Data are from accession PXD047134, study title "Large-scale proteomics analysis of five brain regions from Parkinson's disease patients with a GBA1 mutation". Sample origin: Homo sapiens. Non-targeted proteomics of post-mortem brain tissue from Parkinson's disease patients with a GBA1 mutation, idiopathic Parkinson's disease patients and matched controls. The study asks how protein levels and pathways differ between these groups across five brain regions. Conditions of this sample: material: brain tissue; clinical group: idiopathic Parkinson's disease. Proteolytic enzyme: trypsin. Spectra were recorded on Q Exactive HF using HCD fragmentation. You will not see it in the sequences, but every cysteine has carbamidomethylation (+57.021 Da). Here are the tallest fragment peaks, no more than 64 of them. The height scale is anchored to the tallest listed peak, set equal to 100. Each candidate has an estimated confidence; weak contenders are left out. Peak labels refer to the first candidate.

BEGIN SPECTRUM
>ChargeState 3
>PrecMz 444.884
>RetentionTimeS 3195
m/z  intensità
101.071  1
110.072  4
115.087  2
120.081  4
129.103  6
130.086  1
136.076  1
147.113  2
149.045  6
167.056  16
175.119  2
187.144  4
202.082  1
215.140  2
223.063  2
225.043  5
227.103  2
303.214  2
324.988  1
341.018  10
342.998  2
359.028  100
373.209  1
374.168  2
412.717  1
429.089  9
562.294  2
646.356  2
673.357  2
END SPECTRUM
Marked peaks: {"129.103": "y1-H2O", "120.081": "imm(F)", "110.072": "imm(H)", "115.087": "a2", "147.113": "y1", "562.294": "y5", "101.071": "imm(Q)", "130.086": "y1-NH3"}
Plausible peptides:
  AANFVHMDTAQK [toss-up]
Neutral mass: 1331.630 Da